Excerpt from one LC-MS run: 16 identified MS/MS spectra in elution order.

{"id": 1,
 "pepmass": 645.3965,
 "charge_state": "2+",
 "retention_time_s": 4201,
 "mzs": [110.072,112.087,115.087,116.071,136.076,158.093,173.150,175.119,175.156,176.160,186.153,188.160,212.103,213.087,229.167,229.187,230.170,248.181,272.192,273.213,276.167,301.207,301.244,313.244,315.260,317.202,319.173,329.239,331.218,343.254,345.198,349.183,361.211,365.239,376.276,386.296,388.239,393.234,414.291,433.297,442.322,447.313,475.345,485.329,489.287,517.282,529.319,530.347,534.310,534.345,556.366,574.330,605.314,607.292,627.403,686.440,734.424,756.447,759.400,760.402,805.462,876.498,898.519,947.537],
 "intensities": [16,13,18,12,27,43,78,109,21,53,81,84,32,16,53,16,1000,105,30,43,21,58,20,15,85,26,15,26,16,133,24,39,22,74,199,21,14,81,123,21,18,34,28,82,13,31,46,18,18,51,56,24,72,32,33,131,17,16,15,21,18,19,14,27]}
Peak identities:
376.276	y_1 +K[TMT6plex]
447.313	y_2 +A
534.345	y_3 +S
734.424	y_5 +AE
805.462	y_6 +A
876.498	y_7 +A
947.537	y_8 +A
343.254	b_1 +[TMT6plex]-L
414.291	b_2 +A
485.329	b_3 +A
556.366	b_4 +A
627.403	b_5 +A
756.447	b_6 +E
315.260	a_1
386.296	a_2
230.170	cleaved tag
First choice: [TMT6plex]-LAAAAESAK[TMT6plex] (0.99)
Formula: C51[13C]8H102N12[15N]2O17

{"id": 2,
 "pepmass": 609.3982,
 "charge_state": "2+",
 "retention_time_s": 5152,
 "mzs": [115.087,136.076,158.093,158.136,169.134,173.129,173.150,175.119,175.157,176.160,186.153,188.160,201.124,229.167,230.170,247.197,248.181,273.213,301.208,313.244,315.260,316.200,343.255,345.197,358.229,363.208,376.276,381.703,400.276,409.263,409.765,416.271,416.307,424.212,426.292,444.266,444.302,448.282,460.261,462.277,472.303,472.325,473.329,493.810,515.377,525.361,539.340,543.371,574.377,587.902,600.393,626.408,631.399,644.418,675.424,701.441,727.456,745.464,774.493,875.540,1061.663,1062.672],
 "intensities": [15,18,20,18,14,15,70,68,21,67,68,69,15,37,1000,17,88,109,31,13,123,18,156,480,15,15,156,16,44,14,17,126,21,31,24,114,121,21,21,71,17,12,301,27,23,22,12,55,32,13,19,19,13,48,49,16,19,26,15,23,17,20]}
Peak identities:
376.276	y_1 +K[TMT6plex]
473.329	y_2 +P
574.377	y_3 +T
675.424	y_4 +T
774.493	y_5 +V
875.540	y_6 +T
343.255	b_1 +[TMT6plex]-L
444.302	b_2 +T
543.371	b_3 +V
644.418	b_4 +T
745.464	b_5 +T
426.292	b_2-H2O
525.361	b_3-H2O
626.408	b_4-H2O
727.456	b_5-H2O
315.260	a_1
416.307	a_2
515.377	a_3
600.393	p-H2O++
230.170	cleaved tag
First choice: [TMT6plex]-LTVTTPK[TMT6plex] (0.99)
Formula: C50[13C]8H102N10[15N]2O15

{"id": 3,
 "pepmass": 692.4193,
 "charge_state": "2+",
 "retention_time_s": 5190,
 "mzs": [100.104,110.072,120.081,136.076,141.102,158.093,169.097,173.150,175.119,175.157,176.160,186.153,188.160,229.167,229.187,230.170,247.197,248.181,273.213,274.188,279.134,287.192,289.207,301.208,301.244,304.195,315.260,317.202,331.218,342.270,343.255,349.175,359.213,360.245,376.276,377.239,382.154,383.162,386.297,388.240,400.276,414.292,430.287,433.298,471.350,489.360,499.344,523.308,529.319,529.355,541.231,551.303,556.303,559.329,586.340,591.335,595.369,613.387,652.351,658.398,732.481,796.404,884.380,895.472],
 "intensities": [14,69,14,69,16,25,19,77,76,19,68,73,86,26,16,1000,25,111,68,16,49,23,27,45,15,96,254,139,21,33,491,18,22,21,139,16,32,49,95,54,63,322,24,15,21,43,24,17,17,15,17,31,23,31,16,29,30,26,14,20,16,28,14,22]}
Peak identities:
376.276	y_1 +K[TMT6plex]
489.360	y_2 +L
732.481	y_5 +SGV
317.202	b_1 +[TMT6plex]-S
388.240	b_2 +A
551.303	b_3 +Y
652.351	b_4 +T
796.404	b_6 +SG
895.472	b_7 +V
471.350	y_2-H2O
289.207	a_1
360.245	a_2
523.308	a_3
136.076	immonium Y
230.170	cleaved tag
First choice: [TMT6plex]-SAYTSGVLK[TMT6plex] (0.90)
Formula: C57[13C]8H108N12[15N]2O18

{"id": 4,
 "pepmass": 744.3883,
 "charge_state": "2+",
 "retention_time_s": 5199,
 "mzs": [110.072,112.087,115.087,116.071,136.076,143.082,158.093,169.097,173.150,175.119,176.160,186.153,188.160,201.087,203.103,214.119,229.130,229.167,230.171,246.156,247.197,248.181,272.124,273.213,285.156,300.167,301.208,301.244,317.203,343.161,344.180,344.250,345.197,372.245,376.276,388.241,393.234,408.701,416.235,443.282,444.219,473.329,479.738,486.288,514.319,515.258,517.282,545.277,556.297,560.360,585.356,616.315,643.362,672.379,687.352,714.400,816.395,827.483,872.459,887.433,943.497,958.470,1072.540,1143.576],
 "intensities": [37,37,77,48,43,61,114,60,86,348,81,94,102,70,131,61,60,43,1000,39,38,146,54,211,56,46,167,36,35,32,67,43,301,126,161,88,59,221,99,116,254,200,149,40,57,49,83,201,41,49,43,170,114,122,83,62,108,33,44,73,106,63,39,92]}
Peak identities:
175.119	y_1 +R
246.156	y_2 +A
672.379	y_8
872.459	y_10 +AE
943.497	y_11 +A
1072.540	y_12 +E
1143.576	y_13 +A
345.197	b_1 +[TMT6plex]-D
416.235	b_2 +A
545.277	b_3 +E
616.315	b_4 +A
687.352	b_5 +A
816.395	b_6 +E
887.433	b_7 +A
958.470	b_8 +A
158.093	y_1-NH3
229.130	y_2-NH3
300.167	y_3-NH3
317.203	a_1
388.241	a_2
517.282	a_3
214.119	internal AAA
272.124	internal AEA
285.156	internal AAAA
343.161	internal AEAA
112.087	immonium R-NH3
230.171	cleaved tag
First choice: [TMT6plex]-DAEAAEAAAAAAAR (0.99)
Formula: C58[13C]4H103N18[15N]O23

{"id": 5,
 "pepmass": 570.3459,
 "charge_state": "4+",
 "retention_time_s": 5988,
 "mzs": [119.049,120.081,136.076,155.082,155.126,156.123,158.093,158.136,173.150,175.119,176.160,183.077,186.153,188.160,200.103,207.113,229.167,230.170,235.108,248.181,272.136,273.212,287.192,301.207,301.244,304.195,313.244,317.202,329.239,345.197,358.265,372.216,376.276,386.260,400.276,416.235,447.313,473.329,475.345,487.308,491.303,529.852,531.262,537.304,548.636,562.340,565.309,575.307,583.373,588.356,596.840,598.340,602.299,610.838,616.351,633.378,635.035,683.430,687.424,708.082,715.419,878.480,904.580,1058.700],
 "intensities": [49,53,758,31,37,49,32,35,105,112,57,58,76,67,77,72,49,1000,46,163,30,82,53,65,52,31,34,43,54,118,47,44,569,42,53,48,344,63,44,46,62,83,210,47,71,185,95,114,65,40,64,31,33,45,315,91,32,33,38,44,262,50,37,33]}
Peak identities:
376.276	y_1 +K[TMT6plex]
491.303	y_2 +D
1058.700	y_5 +PLK[TMT6plex]
529.852	y_5++
583.373	y_9+++
345.197	b_1 +[TMT6plex]-D
416.235	b_2 +A
531.262	b_3 +D
602.299	b_4 +A
537.304	b_6++ +NK[TMT6plex]
610.838	b_7++ +F
635.035	b_11+++
358.265	y_1-H2O
317.202	a_1
683.430	internal PLK[TMT6plex]D
120.081	immonium F
230.170	cleaved tag
First choice: [TMT6plex]-DADANK[TMT6plex]FPLK[TMT6plex]DK[TMT6plex] (0.99)
Formula: C92[13C]16H176N20[15N]4O28

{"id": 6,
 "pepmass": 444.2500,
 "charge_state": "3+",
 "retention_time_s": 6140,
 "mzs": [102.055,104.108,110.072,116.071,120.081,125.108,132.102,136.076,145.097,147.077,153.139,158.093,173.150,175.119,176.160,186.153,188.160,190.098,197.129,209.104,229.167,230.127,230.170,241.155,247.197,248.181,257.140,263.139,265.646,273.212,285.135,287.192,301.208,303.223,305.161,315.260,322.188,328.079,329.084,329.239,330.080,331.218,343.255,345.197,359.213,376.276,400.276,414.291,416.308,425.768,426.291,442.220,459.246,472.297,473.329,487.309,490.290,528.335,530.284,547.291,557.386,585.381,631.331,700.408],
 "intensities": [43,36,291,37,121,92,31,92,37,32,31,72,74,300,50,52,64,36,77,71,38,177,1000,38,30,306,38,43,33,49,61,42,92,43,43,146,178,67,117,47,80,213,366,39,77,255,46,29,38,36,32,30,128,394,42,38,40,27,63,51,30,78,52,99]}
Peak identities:
175.119	y_1 +R
322.188	y_2 +F
459.246	y_3 +H
230.127	y_3++
530.284	y_4 +A
265.646	y_4++
631.331	y_5 +T
343.255	b_1 +[TMT6plex]-L
472.297	b_2 +E
585.381	b_3 +I
700.408	b_4 +D
158.093	y_1-NH3
305.161	y_2-NH3
442.220	y_3-NH3
315.260	a_1
557.386	a_3
102.055	immonium E
110.072	immonium H
120.081	immonium F
230.170	cleaved tag
First choice: [TMT6plex]-LEIDTAHFR (0.99)
Formula: C57[13C]4H96N15[15N]O17

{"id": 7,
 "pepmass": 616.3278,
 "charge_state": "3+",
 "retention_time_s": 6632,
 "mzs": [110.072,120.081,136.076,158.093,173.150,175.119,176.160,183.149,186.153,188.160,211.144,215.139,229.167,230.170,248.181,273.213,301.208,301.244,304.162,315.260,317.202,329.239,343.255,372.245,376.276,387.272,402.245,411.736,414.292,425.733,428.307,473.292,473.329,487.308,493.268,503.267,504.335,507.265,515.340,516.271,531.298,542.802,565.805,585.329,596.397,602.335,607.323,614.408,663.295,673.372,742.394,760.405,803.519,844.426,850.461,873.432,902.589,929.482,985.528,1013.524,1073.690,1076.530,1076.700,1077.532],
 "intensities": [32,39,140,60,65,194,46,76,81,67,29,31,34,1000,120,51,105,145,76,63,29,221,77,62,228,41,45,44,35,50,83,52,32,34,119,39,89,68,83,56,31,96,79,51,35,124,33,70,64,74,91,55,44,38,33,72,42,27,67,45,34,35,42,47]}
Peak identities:
175.119	y_1 +R
304.162	y_2 +E
663.295	y_5 +TEE
873.432	y_7 +PL
301.208	b_1 +[TMT6plex]-A
372.245	b_2 +A
473.292	b_3 +T
602.335	b_4 +E
673.372	b_5 +A
760.405	b_6 +S
158.093	y_1-NH3
742.394	b_6-H2O
273.213	a_1
230.170	cleaved tag
First choice: [TMT6plex]-AATEASLTPLTEEER (0.99)
Formula: C75[13C]4H132N19[15N]O30

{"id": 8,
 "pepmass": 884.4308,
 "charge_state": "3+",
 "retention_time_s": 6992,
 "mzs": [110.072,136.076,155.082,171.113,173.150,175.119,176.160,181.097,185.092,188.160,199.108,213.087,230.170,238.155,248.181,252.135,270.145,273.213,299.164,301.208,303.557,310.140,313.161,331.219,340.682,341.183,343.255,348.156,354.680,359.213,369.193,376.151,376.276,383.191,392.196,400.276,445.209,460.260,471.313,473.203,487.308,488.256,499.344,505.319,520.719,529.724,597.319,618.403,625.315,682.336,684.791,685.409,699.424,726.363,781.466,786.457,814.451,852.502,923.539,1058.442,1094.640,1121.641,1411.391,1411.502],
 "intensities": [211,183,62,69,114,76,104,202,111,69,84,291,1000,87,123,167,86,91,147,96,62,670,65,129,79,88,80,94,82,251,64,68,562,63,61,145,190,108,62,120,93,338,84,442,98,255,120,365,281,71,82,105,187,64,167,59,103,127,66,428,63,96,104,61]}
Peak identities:
376.276	y_1 +K[TMT6plex]
505.319	y_2 +E
618.403	y_3 +I
781.466	y_4 +Y
852.502	y_5 +A
923.539	y_6 +A
1121.641	y_8 +PT
359.213	b_1 +[TMT6plex]-E
488.256	b_2 +E
625.315	b_3 +H
313.161	b_3++
726.363	b_4 +T
392.196	b_5++ +G
1058.442	b_7 +C[Carbamidomethyl]D
529.724	b_7++
487.308	y_2-H2O
354.680	b_4-H2O++
383.191	b_5-H2O++
520.719	b_7-H2O++
331.219	a_1
460.260	a_2
597.319	a_3
171.113	internal PT-CO
181.097	internal PT-H2O
185.092	internal DP-CO
199.108	internal PT
213.087	internal DP
252.135	internal PTA-H2O
270.145	internal PTA
310.140	internal DPP
341.183	internal PTAA
376.151	internal PDY
473.203	internal PPDY
110.072	immonium H
136.076	immonium Y
230.170	cleaved tag
First choice: [TMT6plex]-EEHTGC[Carbamidomethyl]DPPDYPTAAYIEK[TMT6plex] (0.99)
Formula: C111[13C]8H177N25[15N]2O39S

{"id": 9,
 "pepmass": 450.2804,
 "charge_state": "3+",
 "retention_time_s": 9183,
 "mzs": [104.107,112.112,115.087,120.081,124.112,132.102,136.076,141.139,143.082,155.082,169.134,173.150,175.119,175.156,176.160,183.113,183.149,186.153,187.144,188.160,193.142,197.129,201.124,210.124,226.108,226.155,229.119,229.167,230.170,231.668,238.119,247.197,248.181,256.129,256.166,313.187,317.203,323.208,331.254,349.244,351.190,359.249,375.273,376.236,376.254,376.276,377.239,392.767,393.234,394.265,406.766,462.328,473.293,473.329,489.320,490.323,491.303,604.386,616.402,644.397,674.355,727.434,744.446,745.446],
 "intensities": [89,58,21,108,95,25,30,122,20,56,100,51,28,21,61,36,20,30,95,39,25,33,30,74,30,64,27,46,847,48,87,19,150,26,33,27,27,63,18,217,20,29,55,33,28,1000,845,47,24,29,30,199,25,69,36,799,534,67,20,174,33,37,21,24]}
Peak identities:
376.276	y_1 +K[TMT6plex]
491.303	y_2 +D
604.386	y_3 +L
377.239	b_1 +[TMT6plex]-F
490.323	b_2 +I
644.397	b_4 +PG
745.446	b_5 +T
359.249	y_1-NH3
473.293	y_2-H2O
744.446	y_5-H2O
727.434	b_5-H2O
349.244	a_1
462.328	a_2
616.402	a_4
155.082	internal PG
201.124	internal LD-CO
229.119	internal LD
238.119	internal PGT-H2O
256.129	internal PGT
120.081	immonium F
230.170	cleaved tag
First choice: [TMT6plex]-FIPGTLDK[TMT6plex] (0.99)
Formula: C58[13C]8H107N11[15N]2O16

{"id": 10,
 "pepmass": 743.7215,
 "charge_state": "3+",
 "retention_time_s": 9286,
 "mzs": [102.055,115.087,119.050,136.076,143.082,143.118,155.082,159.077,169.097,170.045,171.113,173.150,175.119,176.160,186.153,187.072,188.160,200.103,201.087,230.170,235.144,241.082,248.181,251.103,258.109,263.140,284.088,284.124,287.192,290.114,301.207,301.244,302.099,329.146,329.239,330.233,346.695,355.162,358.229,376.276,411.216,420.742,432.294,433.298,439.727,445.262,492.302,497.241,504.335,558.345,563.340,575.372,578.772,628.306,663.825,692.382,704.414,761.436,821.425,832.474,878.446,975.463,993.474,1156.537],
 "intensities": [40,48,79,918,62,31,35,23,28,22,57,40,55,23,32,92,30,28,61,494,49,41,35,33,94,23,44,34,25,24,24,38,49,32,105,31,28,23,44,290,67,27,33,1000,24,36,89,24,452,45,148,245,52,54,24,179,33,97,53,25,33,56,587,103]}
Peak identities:
376.276	y_1 +K[TMT6plex]
433.298	y_2 +G
504.335	y_3 +A
575.372	y_4 +A
704.414	y_5 +E
761.436	y_6 +G
832.474	y_7 +A
329.239	b_1 +[TMT6plex]-V
492.302	b_2 +Y
563.340	b_3 +A
692.382	b_4 +E
821.425	b_5 +E
878.446	b_6 +G
993.474	b_7 +D
1156.537	b_8 +Y
558.345	y_4-NH3
975.463	b_7-H2O
301.244	a_1
115.087	internal AA-CO
143.082	internal AA
143.118	internal VA-CO
159.077	internal EG-CO
171.113	internal VA
187.072	internal EG
200.103	internal AAG
201.087	internal AE
235.144	internal YV-CO
258.109	internal AGE
263.140	internal YV
284.088	internal EGD-H2O
302.099	internal EGD
329.146	internal AAGE
102.055	immonium E
136.076	immonium Y
230.170	cleaved tag
First choice: [TMT6plex]-VYAEEGDYVAAAGEAAGK[TMT6plex] (0.99)
Formula: C93[13C]8H155N21[15N]2O33

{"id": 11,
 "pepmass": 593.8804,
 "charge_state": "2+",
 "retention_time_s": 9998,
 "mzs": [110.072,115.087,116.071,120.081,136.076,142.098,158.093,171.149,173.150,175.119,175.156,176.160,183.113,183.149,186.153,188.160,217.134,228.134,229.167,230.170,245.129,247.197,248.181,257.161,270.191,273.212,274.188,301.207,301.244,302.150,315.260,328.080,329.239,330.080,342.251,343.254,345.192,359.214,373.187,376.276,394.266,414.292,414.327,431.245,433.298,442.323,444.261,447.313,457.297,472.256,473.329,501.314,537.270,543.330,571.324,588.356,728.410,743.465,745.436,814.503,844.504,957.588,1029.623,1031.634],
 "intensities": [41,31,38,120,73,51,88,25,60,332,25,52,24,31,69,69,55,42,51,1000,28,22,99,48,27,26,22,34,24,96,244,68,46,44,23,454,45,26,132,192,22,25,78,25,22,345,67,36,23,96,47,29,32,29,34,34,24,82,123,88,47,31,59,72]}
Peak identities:
175.119	y_1 +R
274.188	y_2 +V
501.314	y_5 +GAV
745.436	y_7 +PF
844.504	y_8 +V
343.254	b_1 +[TMT6plex]-L
442.323	b_2 +V
743.465	b_5 +PFG
814.503	b_6 +A
158.093	y_1-NH3
257.161	y_2-NH3
728.410	y_7-NH3
315.260	a_1
414.327	a_2
228.134	internal GAV
302.150	internal PFG
373.187	internal PFGA
472.256	internal PFGAV
571.324	internal PFGAVV
120.081	immonium F
230.170	cleaved tag
First choice: [TMT6plex]-LVPFGAVVR (0.99)
Formula: C54[13C]4H96N13[15N]O12

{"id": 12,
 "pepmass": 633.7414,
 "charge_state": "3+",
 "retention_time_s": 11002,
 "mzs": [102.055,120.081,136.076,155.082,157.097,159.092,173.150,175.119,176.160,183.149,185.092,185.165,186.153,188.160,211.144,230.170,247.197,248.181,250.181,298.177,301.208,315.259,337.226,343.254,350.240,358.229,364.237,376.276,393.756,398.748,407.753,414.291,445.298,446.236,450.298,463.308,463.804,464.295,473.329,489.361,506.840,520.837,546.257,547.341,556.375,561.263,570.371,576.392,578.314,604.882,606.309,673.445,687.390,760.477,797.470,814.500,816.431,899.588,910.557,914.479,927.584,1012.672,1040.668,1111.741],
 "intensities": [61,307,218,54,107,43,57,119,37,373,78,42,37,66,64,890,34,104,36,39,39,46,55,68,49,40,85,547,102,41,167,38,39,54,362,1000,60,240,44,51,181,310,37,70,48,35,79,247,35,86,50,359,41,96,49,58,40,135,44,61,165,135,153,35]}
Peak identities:
376.276	y_1 +K[TMT6plex]
463.308	y_2 +S
576.392	y_3 +I
673.445	y_4 +P
337.226	y_4++
760.477	y_5 +S
343.254	b_1 +[TMT6plex]-I
250.181	b_2++ +R
364.237	b_4++ +VE
814.500	b_5 +S
407.753	b_5++
927.584	b_6 +L
464.295	b_6++
1040.668	b_7 +L
520.837	b_7++
570.371	b_8++ +V
445.298	y_2-H2O
797.470	b_5-NH3
398.748	b_5-H2O++
910.557	b_6-NH3
604.882	b_9-H2O++
315.259	a_1
899.588	a_6
1012.672	a_7
157.097	internal SP-CO
183.149	internal PI-CO
185.092	internal SP
211.144	internal PI
298.177	internal SPI
102.055	immonium E
230.170	cleaved tag
First choice: [TMT6plex]-IRVESLLVSPISK[TMT6plex] (0.99)
Formula: C81[13C]8H157N19[15N]2O23

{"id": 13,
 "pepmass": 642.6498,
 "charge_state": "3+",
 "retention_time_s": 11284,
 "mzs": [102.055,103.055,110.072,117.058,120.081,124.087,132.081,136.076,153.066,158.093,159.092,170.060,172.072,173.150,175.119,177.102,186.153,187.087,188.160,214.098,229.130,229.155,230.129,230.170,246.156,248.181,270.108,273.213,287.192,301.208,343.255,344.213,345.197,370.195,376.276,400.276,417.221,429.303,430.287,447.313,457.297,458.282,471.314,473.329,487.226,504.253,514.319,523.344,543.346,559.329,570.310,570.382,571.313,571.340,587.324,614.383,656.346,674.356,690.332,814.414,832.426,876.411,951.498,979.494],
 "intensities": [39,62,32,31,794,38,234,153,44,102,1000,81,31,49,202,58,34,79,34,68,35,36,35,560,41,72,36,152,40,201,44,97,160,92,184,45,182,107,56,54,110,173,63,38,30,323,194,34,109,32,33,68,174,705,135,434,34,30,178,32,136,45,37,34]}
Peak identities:
175.119	y_1 +R
246.156	y_2 +A
417.221	y_4 +GN
504.253	y_5 +S
690.332	y_6 +W
876.411	y_7 +W
345.197	b_1 +[TMT6plex]-D
458.282	b_2 +I
587.324	b_3 +E
674.356	b_4 +S
832.426	b_6 +TG
979.494	b_7 +F
158.093	y_1-NH3
229.130	y_2-NH3
487.226	y_5-NH3
656.346	b_4-H2O
814.414	b_6-H2O
430.287	a_2
559.329	a_3
951.498	a_7
172.072	internal GN
102.055	immonium E
120.081	immonium F
159.092	immonium W
230.170	cleaved tag
First choice: [TMT6plex]-DIESTGFAWWSGNAR (0.99)
Formula: C84[13C]4H125N22[15N]O26

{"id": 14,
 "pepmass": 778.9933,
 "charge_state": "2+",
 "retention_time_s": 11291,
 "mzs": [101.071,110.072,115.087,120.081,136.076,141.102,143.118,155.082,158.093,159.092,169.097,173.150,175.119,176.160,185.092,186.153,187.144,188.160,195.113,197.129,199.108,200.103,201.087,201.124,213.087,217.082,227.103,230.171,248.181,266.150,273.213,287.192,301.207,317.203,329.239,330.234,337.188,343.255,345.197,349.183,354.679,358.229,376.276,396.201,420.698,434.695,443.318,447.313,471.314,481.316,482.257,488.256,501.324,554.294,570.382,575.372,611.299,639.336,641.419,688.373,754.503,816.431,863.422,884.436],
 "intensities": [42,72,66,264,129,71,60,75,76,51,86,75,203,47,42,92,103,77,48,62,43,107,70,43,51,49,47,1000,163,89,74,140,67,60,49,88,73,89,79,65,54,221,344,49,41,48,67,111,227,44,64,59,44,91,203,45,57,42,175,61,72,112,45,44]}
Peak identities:
376.276	y_1 +K[TMT6plex]
447.313	y_2 +A
575.372	y_3 +Q
287.192	b_1 +[TMT6plex]-G
358.229	b_2 +A
471.314	b_3 +L
570.382	b_4 +V
641.419	b_5 +A
754.503	b_6 +L
330.234	a_2
443.318	a_3
101.071	immonium Q
230.171	cleaved tag
First choice: [TMT6plex]-GALVALVEQAK[TMT6plex] (0.99)
Formula: C65[13C]8H127N15[15N]2O19

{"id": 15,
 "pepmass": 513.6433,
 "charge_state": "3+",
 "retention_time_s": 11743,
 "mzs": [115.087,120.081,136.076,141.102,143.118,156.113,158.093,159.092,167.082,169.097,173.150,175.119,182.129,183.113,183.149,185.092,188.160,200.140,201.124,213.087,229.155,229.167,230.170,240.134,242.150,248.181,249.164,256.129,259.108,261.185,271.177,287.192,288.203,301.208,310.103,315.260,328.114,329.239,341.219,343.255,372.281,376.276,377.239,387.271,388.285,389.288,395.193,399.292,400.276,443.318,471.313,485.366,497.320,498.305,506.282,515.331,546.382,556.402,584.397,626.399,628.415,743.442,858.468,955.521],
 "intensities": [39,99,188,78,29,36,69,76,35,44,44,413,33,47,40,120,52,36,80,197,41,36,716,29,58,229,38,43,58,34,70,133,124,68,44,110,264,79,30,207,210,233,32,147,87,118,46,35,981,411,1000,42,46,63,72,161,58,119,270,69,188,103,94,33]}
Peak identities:
175.119	y_1 +R
288.203	y_2 +L
387.271	y_3 +V
515.331	y_4 +Q
628.415	y_5 +L
743.442	y_6 +D
858.468	y_7 +D
955.521	y_8 +P
343.255	b_1 +[TMT6plex]-L
400.276	b_2 +G
471.313	b_3 +A
584.397	b_4 +L
158.093	y_1-NH3
271.177	y_2-NH3
497.320	y_4-H2O
498.305	y_4-NH3
315.260	a_1
372.281	a_2
443.318	a_3
556.402	a_4
185.092	internal PD-CO
213.087	internal PD
242.150	internal LQ
328.114	internal PDD
341.219	internal LQV
230.170	cleaved tag
First choice: [TMT6plex]-LGALPDDLQVLR (0.99)
Formula: C66[13C]4H120N17[15N]O20

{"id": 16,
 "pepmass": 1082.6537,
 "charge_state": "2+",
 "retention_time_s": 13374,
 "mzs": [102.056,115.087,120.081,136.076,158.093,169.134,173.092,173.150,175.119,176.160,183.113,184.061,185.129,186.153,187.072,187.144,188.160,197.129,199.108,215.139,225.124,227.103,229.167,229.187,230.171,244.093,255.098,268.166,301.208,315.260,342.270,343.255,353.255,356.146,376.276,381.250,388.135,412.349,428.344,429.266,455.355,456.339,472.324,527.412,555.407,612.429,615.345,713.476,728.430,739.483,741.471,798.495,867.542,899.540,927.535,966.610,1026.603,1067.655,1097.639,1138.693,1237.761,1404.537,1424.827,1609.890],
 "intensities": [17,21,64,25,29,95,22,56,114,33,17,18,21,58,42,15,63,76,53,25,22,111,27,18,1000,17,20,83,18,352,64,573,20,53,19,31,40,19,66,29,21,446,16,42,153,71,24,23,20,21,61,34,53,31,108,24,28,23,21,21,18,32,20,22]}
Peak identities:
175.119	y_1 +R
472.324	y_4 +LLA
739.483	y_7 +PVA
867.542	y_9 +GA
966.610	y_10 +V
1067.655	y_11 +T
1138.693	y_12 +A
1237.761	y_13 +V
1609.890	y_17
343.255	b_1 +[TMT6plex]-I
456.339	b_2 +L
555.407	b_3 +V
612.429	b_4 +G
741.471	b_5 +E
798.495	b_6 +G
927.535	b_7 +E
1026.603	b_8 +V
1097.639	b_9 +A
158.093	y_1-NH3
315.260	a_1
428.344	a_2
527.412	a_3
713.476	a_5
899.540	a_7
169.134	internal PV-CO
173.092	internal AT
185.129	internal AL
187.072	internal GE
197.129	internal PV
244.093	internal GEG
268.166	internal APV
381.250	internal PVAL
102.056	immonium E
230.171	cleaved tag
First choice: [TMT6plex]-ILVGEGEVATVGAPVALLAR (0.99)
Formula: C95[13C]4H171N24[15N]O28

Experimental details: The sample was obtained from Emiliania huxleyi. Proteolysis: trypsin. The measurements used Q Exactive HF as the mass spectrometer and HCD for fragmentation.